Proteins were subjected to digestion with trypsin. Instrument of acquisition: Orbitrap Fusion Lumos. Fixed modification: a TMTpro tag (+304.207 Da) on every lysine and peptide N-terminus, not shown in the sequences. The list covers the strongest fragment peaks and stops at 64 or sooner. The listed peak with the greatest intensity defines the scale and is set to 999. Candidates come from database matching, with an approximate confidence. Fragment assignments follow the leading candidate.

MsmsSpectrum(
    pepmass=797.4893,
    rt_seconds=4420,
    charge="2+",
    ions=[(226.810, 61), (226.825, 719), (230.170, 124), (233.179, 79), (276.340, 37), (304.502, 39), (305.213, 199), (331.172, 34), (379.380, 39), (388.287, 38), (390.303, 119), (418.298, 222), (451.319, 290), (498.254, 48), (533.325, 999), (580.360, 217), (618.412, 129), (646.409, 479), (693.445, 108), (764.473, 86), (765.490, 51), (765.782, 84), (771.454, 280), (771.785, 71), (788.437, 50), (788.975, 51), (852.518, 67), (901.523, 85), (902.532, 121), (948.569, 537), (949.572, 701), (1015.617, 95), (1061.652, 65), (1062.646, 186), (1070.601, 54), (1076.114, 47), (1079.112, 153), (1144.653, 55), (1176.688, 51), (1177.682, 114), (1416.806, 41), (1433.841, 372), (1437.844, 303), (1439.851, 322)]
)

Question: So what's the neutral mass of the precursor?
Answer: From (m/z − 1.00728) × 2 we get 1592.964 Da.

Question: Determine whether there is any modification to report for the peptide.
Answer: None.

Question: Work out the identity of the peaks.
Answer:
y1 451.319
y2 580.360
y3 693.445
y6 948.569
y7 1061.652
y8 1176.688
b1 418.298
b2 533.325
b3 646.409
b6 901.523
a1 390.303
a3 618.412
prec-NH3 2+ 788.975
internal PSAIE 498.254
whole tag 305.213

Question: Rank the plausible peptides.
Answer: {"IDIPSAIEK": "99%"}